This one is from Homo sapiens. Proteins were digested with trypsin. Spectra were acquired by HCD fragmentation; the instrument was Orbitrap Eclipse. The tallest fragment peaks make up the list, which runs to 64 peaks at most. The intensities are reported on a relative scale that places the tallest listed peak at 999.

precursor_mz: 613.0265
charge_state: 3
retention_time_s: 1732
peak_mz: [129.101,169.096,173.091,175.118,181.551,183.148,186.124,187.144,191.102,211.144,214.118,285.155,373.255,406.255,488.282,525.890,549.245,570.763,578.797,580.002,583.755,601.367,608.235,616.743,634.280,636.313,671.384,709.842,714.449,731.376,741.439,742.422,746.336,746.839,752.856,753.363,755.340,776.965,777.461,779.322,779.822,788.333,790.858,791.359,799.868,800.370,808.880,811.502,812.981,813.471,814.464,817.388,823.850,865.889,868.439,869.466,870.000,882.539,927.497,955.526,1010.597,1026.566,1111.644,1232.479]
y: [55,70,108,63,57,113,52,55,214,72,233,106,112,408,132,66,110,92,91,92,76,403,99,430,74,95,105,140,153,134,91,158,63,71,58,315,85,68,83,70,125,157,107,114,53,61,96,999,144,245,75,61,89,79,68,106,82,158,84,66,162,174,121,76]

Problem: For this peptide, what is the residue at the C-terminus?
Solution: That is arginine (R).

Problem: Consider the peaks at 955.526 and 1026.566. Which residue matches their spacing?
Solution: The gap equals 71.040 and corresponds to alanine (A), which has a residue mass of 71.037.

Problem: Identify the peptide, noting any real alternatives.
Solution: VNAAKNKTGAAPIIDVVR
Assignment confidence: secure
Other candidates: none close

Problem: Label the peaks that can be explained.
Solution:
169.10: internal-AP
175.12: y1
183.15: internal-PI-28
186.12: a2
211.14: internal-PI
214.12: b2
285.16: b3
373.26: y3
406.26: y7^2+
488.28: y4
580.00: y17^3+
601.37: y5
714.45: y6
741.44: y14^2+
776.97: y15^2+
777.46: y15^2+ isotope
811.50: y7
882.54: y8
955.53: b10
1010.60: y10
1026.57: b11
1111.64: y11